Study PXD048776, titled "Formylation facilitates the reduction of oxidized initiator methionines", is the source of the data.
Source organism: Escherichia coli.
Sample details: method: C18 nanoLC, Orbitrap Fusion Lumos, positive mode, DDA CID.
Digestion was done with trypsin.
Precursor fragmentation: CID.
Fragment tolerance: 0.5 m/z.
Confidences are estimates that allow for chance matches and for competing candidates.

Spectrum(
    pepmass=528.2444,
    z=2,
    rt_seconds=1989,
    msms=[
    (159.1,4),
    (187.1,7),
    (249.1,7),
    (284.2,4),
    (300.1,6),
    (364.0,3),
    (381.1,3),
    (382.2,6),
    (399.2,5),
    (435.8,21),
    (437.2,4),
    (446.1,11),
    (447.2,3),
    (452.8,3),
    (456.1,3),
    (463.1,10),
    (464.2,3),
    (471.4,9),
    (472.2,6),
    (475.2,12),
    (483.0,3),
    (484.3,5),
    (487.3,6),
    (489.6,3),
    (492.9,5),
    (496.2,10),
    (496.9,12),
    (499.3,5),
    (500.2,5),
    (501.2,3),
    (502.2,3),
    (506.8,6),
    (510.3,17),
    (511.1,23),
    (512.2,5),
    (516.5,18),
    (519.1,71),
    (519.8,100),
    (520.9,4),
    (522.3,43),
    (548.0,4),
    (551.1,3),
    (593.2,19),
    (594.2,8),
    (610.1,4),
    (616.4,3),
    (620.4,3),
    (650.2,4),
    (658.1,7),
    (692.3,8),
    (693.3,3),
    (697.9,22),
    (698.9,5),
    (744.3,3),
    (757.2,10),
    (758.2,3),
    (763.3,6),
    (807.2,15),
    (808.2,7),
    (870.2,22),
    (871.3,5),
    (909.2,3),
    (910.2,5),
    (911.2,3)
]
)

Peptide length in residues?
9 residues.

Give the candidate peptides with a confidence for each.
1. M[+15.9949]TDVFNANK, very high

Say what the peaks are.
446.1 = y4+, 593.2 = y5+ +F, 692.3 = y6+ +V, 807.2 = y7+ +D, 249.1 = b2+ +M[+15.9949]T, 364.0 = b3+ +D, 463.1 = b4+ +V, 610.1 = b5+ +F, 909.2 = b8+ +NAN, 519.1 = p-H2O++, 447.2 = y4+ M+1, 464.2 = b4+ M+1, 594.2 = y5+ M+1, 693.3 = y6+ M+1, 808.2 = y7+ M+1

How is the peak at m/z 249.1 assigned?
The signal at m/z 249.1 corresponds to b2+, namely the first 2 residues (MT), charge 1+.

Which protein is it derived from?
Lipoprotein-releasing system transmembrane protein LolE (lolE, P75958), residues 228 to 236.